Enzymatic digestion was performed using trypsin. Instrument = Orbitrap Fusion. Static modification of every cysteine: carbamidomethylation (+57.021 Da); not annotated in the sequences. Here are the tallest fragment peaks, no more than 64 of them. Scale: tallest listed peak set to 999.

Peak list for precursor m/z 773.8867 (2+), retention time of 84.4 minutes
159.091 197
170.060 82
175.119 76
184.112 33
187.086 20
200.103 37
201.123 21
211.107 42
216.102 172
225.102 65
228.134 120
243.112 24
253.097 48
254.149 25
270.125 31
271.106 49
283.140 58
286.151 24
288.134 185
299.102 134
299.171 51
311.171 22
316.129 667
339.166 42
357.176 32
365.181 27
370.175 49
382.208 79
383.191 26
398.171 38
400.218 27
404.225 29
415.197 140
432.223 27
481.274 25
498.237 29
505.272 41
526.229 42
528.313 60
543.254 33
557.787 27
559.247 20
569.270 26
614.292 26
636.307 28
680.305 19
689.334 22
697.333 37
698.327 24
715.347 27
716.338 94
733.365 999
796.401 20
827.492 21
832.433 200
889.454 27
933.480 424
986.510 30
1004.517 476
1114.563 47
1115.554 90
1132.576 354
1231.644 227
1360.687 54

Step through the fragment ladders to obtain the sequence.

The neutral mass calculated from the precursor m/z 773.8867 and charge 2+ is 1545.759 Da.

y-ion series, C-terminus onward, starting at 19.018 (water plus a proton):
y1 175.119: +156.101 = R
y3 404.225: +229.106 = a gap that could be Q + T
y4 505.272: +101.047 = T
y5 636.307: +131.035 = M
y6 733.365: +97.058 = P
y7 832.433: +99.068 = V
y8 933.480: +101.047 = T
y9 1004.517: +71.037 = A
y10 1132.576: +128.059 = Q
y11 1231.644: +99.068 = V
y12 1360.687: +129.043 = E
How far from the last y ion to MH+? 186.08 = W

In the b series, reading runs from the N-terminus and begins at a proton (1.007):
b2 316.129: +315.122 = a gap that could be E + W
b3 415.197: +99.068 = V
b4 543.254: +128.057 = Q
b5 614.292: +71.038 = A

Partial sequence: WEVQATVPMT[229.106 Da]R.

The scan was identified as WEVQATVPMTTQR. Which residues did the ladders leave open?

229.106 = TQ (calculated 229.106)
Peptide mass: 1545.761 Da (calculated).

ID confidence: secure
Fragment annotation: 159.091 -> imm(W) | 175.119 -> y1 | 200.103 -> int. QA | 201.123 -> int. TV | 228.134 -> int. VQ | 286.151 -> y2-17 | 288.134 -> a2 | 299.171 -> int. VQA | 316.129 -> b2 | 339.166 -> int. EVQ-18 | 357.176 -> int. EVQ | 400.218 -> int. VQAT | 404.225 -> y3 | 415.197 -> b3 | 505.272 -> y4 | 526.229 -> b4-17 | 543.254 -> b4 | 557.787 -> y10-18(2+) | 614.292 -> b5 | 636.307 -> y5 | 697.333 -> b6-18 | 716.338 -> y6-17 | 733.365 -> y6 | 796.401 -> b7-18 | 832.433 -> y7 | 933.480 -> y8 | 986.510 -> y9-18 | 1004.517 -> y9 | 1114.563 -> y10-18 | 1115.554 -> y10-17 | 1132.576 -> y10 | 1231.644 -> y11 | 1360.687 -> y12